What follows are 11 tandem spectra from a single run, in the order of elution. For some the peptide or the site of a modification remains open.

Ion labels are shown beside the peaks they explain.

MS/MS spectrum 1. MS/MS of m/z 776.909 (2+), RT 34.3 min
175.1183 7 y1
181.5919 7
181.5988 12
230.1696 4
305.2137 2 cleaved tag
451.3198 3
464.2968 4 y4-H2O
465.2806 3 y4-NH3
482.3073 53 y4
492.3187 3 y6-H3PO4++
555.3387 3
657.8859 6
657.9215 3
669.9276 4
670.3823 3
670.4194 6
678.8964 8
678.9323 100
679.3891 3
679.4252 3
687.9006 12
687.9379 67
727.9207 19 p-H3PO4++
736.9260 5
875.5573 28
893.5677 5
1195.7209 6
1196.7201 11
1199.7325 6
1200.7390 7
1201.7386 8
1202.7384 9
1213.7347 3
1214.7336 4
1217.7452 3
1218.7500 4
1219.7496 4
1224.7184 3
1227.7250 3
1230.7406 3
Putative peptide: [TMTpro]-S[Phospho]K[TMTpro]S[Phospho]PPLR (0.65)

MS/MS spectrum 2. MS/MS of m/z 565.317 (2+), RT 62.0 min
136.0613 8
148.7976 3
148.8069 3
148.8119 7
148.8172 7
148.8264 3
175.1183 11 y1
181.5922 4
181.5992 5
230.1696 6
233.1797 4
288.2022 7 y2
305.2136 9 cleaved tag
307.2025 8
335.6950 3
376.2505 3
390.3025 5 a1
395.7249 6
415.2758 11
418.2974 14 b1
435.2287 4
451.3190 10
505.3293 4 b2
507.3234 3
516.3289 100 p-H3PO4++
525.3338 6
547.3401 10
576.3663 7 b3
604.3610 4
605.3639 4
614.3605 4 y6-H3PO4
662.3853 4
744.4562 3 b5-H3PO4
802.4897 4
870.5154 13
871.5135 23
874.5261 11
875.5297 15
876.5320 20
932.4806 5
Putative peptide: [TMTpro]-LSAVS[Phospho]LR (0.60)

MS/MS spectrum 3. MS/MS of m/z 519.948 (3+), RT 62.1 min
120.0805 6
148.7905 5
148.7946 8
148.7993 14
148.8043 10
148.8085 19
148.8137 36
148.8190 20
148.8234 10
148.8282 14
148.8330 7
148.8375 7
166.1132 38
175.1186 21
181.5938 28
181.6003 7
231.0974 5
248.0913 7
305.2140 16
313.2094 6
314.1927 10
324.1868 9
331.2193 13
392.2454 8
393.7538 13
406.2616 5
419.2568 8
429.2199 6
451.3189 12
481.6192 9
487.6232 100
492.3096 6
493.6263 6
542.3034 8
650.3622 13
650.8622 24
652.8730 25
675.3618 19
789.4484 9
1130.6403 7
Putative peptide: none found

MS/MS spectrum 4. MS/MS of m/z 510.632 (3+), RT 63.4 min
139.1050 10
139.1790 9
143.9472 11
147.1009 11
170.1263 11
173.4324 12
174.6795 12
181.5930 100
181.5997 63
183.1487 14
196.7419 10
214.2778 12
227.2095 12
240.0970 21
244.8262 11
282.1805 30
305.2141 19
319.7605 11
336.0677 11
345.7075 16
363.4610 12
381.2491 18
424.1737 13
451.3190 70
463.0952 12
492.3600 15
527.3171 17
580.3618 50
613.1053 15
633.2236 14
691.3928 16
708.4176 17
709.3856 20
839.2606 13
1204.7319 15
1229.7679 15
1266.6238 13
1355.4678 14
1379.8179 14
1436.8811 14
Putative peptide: unassigned

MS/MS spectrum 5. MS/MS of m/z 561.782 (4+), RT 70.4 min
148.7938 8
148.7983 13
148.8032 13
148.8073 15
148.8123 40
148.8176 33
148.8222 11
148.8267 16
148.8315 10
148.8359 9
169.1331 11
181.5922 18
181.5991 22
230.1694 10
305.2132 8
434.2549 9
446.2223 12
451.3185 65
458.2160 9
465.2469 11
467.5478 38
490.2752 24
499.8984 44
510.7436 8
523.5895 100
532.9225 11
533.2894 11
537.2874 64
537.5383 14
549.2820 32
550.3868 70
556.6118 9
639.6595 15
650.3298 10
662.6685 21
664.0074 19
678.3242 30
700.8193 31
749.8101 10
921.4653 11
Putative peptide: no confident match

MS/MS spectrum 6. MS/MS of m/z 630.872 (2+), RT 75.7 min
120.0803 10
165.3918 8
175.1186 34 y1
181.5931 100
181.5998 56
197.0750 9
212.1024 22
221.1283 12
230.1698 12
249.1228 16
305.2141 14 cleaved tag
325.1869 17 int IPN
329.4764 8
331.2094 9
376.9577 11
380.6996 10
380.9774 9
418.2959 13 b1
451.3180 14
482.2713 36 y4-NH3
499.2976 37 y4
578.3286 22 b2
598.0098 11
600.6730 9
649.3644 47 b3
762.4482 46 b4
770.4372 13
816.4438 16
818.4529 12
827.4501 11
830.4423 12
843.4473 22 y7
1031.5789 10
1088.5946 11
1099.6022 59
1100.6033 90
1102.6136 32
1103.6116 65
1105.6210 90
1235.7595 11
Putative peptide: [TMTpro]-LC[Carbamidomethyl]AIPNLR (0.80)

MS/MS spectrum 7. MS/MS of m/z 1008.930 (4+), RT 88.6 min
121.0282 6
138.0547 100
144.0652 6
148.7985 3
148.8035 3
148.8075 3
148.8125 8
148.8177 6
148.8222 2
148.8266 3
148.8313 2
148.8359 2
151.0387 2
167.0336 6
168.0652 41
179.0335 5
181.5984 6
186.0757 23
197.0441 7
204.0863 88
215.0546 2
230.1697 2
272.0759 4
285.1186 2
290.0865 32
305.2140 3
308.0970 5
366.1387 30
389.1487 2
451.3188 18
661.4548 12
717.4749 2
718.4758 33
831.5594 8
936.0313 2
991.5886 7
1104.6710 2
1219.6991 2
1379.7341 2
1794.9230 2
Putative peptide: no peptide assigned

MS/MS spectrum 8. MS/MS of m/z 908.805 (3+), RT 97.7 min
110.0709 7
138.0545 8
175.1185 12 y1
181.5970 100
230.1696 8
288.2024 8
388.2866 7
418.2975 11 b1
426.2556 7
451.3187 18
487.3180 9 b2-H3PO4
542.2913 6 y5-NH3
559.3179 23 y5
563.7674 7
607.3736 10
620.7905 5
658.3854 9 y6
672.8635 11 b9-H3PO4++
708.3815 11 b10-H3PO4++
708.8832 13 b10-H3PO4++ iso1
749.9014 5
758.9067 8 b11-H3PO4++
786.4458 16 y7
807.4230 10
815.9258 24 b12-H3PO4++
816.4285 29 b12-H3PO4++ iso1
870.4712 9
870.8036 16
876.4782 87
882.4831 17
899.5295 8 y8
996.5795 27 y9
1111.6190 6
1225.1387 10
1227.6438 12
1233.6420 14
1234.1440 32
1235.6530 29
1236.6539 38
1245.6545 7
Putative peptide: [TMTpro]-LS[Phospho]RPQAFEEATNPLQVPSLSR (0.98)

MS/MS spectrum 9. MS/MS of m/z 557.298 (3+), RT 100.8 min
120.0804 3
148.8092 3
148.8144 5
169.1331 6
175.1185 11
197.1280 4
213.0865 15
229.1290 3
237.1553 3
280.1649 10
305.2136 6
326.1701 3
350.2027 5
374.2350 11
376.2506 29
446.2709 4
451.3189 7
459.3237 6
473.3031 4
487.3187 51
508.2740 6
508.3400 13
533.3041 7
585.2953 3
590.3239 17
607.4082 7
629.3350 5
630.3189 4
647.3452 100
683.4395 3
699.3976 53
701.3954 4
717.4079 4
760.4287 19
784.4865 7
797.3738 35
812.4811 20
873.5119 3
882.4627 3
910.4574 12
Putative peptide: no peptide assigned

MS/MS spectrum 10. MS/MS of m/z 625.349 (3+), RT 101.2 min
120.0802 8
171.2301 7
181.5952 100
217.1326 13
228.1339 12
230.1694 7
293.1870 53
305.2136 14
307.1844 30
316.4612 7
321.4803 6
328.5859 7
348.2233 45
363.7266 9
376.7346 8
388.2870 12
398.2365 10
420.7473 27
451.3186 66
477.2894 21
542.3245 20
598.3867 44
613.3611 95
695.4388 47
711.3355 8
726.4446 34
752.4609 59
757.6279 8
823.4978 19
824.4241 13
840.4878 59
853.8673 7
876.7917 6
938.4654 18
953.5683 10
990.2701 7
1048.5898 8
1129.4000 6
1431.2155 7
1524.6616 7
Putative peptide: no peptide assigned

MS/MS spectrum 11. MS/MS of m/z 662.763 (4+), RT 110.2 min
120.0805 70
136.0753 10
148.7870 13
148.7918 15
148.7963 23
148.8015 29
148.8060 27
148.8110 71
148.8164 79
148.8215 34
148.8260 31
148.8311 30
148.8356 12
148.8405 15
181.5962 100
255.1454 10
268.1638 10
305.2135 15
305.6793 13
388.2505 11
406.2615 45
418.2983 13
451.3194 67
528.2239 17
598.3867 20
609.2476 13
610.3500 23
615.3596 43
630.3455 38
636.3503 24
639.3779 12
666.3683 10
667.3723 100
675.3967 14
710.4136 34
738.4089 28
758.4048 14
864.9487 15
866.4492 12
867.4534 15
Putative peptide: none found

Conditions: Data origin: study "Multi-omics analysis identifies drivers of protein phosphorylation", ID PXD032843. The material is from Mus musculus. The study asks which genetic factors drive protein phosphorylation across genetically diverse mice. Heart, kidney and liver from one male and one female mouse of each of 58 Collaborative Cross strains were profiled for proteins, phosphopeptides and transcripts. Phosphorylation QTL were mapped and mediation analysis identified kinases and other regulators. Each run is a TMT multiplex of many mice. Experimental condition: strain: Collaborative Cross strains (mixed in multiplex); material: heart; treatment: fasted 6 hours; extract: Fe-NTA phosphopeptide enrichment; multiplexed samples: male and female mice of 58 Collaborative Cross strains plus pooled reference. Proteins were proteolysed with trypsin. The technique used to fragment the peptides was HCD.